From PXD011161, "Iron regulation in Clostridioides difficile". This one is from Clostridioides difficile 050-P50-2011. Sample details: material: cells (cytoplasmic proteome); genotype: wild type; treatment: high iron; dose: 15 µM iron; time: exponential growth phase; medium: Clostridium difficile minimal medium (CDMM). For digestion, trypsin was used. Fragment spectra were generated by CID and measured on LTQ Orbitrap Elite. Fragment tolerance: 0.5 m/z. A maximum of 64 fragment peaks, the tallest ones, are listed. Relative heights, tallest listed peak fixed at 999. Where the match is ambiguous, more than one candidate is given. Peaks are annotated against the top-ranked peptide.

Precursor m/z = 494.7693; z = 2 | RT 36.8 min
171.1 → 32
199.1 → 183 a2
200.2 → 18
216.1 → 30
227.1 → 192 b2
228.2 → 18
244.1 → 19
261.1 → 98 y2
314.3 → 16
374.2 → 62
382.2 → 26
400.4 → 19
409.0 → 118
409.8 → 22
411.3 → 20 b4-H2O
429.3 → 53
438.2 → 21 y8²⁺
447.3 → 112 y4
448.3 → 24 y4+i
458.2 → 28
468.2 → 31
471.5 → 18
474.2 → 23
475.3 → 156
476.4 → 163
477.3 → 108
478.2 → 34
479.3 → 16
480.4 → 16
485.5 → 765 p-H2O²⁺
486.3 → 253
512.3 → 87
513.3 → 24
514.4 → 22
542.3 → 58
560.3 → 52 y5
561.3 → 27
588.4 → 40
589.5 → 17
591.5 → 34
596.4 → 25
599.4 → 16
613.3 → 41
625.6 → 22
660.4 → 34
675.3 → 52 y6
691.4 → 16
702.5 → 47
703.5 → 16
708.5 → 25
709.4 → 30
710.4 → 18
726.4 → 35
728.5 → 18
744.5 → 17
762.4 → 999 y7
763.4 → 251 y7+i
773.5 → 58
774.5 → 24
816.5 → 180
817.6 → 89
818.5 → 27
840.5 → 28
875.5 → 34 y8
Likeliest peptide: LLSDIGENK (firm)
Formula: C42H73N11O16
Monoisotopic mass: 987.5237 Da
Intensity explained: 54%
Order not shown by the fragments: G6-E7, N8-K9